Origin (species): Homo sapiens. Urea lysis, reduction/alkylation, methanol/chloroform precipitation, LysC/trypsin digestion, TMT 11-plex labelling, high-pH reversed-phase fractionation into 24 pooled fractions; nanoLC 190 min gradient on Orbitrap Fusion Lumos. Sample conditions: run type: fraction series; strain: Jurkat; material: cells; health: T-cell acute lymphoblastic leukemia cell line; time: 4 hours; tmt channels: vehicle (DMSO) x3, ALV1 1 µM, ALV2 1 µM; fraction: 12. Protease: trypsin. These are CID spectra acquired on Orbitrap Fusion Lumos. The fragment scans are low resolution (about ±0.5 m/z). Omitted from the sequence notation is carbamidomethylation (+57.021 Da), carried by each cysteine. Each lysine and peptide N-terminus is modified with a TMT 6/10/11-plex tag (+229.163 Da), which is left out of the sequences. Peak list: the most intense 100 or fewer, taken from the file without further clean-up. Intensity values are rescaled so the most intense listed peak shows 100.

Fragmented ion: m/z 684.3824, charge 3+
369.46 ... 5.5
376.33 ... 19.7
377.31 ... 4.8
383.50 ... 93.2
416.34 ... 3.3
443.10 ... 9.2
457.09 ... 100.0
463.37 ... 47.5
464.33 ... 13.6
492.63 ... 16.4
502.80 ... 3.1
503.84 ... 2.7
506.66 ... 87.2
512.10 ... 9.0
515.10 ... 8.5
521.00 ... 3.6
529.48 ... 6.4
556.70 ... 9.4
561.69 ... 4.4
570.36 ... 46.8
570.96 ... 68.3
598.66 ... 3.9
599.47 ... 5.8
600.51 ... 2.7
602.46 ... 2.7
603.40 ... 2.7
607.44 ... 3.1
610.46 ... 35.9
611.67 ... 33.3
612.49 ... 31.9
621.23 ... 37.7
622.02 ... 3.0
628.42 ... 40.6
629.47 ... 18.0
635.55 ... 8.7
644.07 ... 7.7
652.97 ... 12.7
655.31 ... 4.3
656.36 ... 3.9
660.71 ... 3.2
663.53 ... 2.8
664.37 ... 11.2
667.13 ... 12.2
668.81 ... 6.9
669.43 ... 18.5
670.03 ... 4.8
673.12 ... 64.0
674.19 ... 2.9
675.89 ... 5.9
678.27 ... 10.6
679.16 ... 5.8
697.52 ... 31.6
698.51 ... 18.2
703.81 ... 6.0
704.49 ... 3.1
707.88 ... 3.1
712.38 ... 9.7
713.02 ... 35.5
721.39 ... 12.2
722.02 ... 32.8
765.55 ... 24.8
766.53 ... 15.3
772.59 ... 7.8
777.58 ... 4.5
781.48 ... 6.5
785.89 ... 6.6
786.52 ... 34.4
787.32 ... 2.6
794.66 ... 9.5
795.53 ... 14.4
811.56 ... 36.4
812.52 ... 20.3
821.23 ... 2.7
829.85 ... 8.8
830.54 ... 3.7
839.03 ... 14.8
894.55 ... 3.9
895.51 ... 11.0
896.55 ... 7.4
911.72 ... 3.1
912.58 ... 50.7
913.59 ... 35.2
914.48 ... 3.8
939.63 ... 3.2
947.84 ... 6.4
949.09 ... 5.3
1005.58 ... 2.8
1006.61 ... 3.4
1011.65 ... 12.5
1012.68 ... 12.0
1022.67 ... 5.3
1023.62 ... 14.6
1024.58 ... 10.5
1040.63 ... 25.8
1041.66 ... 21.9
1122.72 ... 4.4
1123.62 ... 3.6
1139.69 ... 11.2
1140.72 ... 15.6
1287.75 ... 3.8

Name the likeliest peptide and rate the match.
GELVHFVQTNSFSK, very strong

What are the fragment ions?
376.33,y1+
377.31,y1+ isotope
383.50,b5++
416.34,b2+
457.09,b6++ or y6++
463.37,y2+
464.33,y2+ isotope
506.66,b7++
521.00,y7++
529.48,b3+
570.36,y8++ or b8++
610.46,y3+
621.23,b9++
628.42,b4+
629.47,b4+ isotope
644.07,y9++
678.27,b10++
697.52,y4+
698.51,y4+ isotope
712.38,y10++ or b11-H2O++
721.39,b11++
765.55,b5+
766.53,b5+ isotope
811.56,y5+
812.52,y5+ isotope
895.51,y6-NH3+ or b6-NH3+
912.58,y6+ or b6+
1011.65,b7+
1023.62,y7-NH3+
1024.58,y7-NH3+ isotope
1040.63,y7+
1139.69,y8+ or b8+